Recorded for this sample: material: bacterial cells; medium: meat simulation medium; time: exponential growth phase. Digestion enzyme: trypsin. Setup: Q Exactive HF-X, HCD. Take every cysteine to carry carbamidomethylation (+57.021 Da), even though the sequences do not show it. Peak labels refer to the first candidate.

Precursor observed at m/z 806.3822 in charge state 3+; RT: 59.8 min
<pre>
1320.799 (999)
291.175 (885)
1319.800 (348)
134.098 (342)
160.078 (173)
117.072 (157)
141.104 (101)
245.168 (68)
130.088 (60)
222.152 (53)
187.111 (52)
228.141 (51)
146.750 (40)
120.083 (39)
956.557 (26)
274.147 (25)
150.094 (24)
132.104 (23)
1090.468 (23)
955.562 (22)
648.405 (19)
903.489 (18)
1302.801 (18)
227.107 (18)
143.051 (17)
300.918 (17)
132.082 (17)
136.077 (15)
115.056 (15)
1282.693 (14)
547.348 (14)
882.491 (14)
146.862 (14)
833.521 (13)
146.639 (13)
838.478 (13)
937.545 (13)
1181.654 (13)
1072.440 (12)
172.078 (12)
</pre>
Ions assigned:
- y8, 903.489
- y1-NH3, 130.088
- imm F, 120.083
- imm Y, 136.077
Candidate: MYSHGTLM[Oxidation]FDSDIDEVVNSLK - uncertain or M[Oxidation]YSHGTLMFDSDIDEVVNSLK - outside chance
Precursor neutral mass: 2416.125 Da